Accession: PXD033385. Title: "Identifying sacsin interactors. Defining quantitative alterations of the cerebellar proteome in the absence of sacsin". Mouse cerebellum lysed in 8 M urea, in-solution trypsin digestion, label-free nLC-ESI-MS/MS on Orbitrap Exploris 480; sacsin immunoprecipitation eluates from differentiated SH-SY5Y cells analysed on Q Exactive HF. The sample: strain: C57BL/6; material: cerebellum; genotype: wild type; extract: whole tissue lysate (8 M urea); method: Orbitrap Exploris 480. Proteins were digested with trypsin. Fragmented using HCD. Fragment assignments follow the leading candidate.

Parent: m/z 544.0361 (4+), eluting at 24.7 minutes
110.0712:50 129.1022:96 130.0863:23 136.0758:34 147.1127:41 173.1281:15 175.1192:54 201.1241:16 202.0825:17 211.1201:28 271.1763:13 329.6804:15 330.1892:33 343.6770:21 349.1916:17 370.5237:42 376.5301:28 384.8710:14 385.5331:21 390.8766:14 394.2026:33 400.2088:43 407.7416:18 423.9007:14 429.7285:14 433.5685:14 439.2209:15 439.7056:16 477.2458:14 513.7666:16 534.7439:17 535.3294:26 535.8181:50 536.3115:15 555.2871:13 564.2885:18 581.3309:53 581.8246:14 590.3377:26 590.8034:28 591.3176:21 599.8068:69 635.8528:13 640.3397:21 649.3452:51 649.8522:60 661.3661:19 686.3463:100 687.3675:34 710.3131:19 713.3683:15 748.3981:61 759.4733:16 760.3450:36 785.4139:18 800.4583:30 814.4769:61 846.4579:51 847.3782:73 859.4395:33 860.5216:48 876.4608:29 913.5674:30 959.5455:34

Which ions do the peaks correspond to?
m/z 129.1022: y1-H2O
m/z 599.8068: b11++
m/z 748.3981: y7
m/z 649.8522: b12++ iso1
m/z 649.3452: b12++
m/z 110.0712: Imm-H
m/z 400.2088: b11+++
m/z 147.1127: y1
m/z 330.1892: b6-H2O++
m/z 859.4395: y8-NH3
m/z 876.4608: y8
m/z 376.5301: b10+++
m/z 590.8034: b11-H2O++
m/z 590.3377: y5
m/z 130.0863: y1-NH3
m/z 640.3397: b12-H2O++
m/z 661.3661: y6
m/z 564.2885: b10++
m/z 349.1916: y3
m/z 513.7666: b9++
m/z 713.3683: b13++
m/z 477.2458: y4
m/z 429.7285: y8-H2O++
m/z 555.2871: b10-H2O++

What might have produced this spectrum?
RTPGKHPDHTAVQSALQAMK, firm, 99%
Likely also present: TTRTPEVSGYTYEK/3 at m/z 544.60, with y3 439.2209, b6 686.3463, b7 785.4139, y7 847.3782